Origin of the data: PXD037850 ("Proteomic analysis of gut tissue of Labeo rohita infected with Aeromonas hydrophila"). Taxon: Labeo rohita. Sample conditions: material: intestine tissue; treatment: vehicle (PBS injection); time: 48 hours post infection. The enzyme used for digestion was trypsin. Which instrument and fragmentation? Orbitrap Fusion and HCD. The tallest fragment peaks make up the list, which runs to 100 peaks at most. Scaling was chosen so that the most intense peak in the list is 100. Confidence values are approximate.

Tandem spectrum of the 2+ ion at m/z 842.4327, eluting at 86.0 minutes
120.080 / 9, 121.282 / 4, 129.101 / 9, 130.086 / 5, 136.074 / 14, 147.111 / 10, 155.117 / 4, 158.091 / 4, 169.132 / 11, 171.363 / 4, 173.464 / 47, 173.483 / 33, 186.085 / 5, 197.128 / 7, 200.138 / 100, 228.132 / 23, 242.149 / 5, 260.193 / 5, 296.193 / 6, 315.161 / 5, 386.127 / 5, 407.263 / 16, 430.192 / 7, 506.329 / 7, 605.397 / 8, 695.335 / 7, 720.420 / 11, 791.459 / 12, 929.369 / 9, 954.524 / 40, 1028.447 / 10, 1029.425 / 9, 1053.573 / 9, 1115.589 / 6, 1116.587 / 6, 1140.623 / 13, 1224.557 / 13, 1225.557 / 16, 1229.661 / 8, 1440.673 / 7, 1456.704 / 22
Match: [+57.0215]-GLSDNSVYADVVFLK (moderate)
Peaks accounted for: 120.080: imm. F, 129.101: y1-H2O, 130.086: y1-NH3, 136.074: imm. Y, 147.111: y1, 200.138: a2, 228.132: b2, 260.193: y2, 315.161: b3, 407.263: y3, 430.192: b4, 506.329: y4, 605.397: y5, 720.420: y6, 791.459: y7, 954.524: y8, 1053.573: y9, 1140.623: y10, 1456.704: y13